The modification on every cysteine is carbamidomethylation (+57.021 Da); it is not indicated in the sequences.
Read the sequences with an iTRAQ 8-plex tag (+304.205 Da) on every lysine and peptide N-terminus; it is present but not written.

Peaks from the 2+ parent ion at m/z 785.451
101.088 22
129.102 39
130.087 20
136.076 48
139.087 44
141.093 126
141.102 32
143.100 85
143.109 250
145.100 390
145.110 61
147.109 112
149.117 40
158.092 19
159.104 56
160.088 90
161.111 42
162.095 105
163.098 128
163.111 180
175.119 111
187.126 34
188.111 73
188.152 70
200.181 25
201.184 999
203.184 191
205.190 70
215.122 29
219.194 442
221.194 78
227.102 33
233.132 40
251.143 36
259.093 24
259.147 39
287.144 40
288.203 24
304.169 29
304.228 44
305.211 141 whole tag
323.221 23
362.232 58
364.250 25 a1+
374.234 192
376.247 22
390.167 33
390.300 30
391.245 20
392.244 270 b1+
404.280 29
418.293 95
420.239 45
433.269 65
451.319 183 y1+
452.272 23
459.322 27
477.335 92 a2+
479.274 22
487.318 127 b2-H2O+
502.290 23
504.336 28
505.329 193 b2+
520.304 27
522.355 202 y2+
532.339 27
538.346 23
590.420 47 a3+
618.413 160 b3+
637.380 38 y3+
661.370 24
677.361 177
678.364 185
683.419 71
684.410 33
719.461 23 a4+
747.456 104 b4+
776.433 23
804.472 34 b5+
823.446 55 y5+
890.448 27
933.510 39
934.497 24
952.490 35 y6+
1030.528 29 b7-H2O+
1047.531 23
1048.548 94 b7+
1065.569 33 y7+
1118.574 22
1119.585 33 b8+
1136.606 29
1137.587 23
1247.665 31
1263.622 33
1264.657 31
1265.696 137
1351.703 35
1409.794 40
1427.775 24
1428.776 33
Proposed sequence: SLLEGQ[+0.9840]DAK [secure]
Modified residues: deamidation on Q6; Calculated mass: 1568.8871 Da; Intensity explained: 24%; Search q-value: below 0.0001; Measured neutral mass: 1568.887 Da; Order not fixed by the main ion series: none

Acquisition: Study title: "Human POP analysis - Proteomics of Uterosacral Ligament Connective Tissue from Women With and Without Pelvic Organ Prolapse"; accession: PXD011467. The origin of the sample is Homo sapiens. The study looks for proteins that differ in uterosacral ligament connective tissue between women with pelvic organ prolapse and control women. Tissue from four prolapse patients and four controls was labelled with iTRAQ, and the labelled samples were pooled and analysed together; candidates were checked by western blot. The sample: material: uterosacral ligament connective tissue. Digestion enzyme: trypsin. Measurements were performed with Q Exactive as the instrument.